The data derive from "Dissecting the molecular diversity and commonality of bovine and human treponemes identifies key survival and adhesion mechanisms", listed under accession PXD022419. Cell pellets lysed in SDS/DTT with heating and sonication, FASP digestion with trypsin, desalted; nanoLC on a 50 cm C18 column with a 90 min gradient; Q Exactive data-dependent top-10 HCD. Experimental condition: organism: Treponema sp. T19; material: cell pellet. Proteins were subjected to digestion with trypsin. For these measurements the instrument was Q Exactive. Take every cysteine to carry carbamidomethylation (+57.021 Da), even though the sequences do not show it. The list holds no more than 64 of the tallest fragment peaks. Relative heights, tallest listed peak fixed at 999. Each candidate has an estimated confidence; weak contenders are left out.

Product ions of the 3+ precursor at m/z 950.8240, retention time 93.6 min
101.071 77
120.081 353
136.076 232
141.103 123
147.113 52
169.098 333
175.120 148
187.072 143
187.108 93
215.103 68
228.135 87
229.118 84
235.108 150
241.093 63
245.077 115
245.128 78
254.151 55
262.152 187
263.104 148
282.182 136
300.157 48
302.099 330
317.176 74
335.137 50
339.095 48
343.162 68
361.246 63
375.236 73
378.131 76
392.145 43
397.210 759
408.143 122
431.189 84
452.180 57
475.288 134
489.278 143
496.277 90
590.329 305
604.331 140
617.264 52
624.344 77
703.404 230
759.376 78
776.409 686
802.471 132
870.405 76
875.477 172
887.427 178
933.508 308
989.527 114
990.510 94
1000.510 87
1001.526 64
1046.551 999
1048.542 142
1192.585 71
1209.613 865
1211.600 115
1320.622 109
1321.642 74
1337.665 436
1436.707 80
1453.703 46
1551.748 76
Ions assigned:
| m/z | ion |
|---|---|
| 101.07 | imm(Q) |
| 120.08 | imm(F) |
| 136.08 | imm(Y) |
| 141.10 | internal PA-CO |
| 169.10 | internal PA |
| 175.12 | y1 |
| 187.11 | internal DV-CO |
| 215.10 | internal DV |
| 228.14 | internal VQ |
| 229.12 | internal LD |
| 235.11 | a2 |
| 245.13 | y2-NH3 |
| 262.15 | y2 |
| 263.10 | b2 |
| 282.18 | internal IPA |
| 300.16 | internal ALD |
| 335.14 | internal YGN |
| 343.16 | internal DVQ |
| 375.24 | y3 |
| 397.21 | internal PALD |
| 489.28 | y4 |
| 496.28 | internal PALDV |
| 590.33 | y5 |
| 617.26 | b6-NH3 |
| 759.38 | y6-NH3 |
| 776.41 | y6 |
| 875.48 | y7 |
| 887.43 | b9-H2O |
| 989.53 | y8 |
| 1000.51 | b10-H2O |
| 1046.55 | y9 |
| 1192.59 | y10-NH3 |
| 1209.61 | y10 |
| 1320.62 | y11-NH3 |
| 1337.67 | y11 |
| 1551.75 | y13 |
Call: FDNGSLLGTIPALDVQYGNVWTNISR (confident)
Mods: none | Elemental formula: C128H196N34O40 | Monoisotopic mass: 2849.4348 Da | Precursor mass error: +5.4 ppm | Measured neutral mass: 2849.450 Da | Residues the ladder does not order: F1-D2, N3-L13, D14-V15